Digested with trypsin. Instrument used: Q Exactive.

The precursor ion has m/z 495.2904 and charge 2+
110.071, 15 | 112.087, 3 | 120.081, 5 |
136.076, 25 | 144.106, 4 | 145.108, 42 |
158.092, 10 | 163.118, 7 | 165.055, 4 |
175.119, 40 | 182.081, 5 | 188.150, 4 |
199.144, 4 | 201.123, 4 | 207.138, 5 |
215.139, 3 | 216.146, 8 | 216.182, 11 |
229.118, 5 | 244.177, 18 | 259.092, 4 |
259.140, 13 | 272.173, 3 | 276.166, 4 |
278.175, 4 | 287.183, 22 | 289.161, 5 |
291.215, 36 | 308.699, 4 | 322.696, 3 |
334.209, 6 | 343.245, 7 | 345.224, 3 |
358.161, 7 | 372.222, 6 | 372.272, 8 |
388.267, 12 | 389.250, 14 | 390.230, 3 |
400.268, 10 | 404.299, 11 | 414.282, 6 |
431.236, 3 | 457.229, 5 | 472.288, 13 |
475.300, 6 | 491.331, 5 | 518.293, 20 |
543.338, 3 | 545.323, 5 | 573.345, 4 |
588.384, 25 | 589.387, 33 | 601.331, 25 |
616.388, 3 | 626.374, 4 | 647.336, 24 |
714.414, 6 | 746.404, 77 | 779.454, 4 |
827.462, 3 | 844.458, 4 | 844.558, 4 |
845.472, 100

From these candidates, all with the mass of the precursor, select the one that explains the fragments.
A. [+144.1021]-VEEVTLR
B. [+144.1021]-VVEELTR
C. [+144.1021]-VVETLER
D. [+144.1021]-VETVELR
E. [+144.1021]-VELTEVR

Best fit: B
For the b and y ions, the match counts are 5 for A, 11 for B, 8 for C, 4 for D and 3 for E.

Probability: 99%
Fragment matches:
- y6, 746.404
- cleaved tag, 145.108
- y1, 175.119
- b4, 601.331
- y5, 647.336
- y4, 518.293
- b1, 244.177
- y3, 389.250
- b3, 472.288
- y2-NH3, 259.140
- a1, 216.182
- y1-NH3, 158.092
- b2, 343.245
- int VEE, 358.161
- b5, 714.414
- y3-NH3, 372.222
- y2, 276.166
- imm. R-NH3, 112.087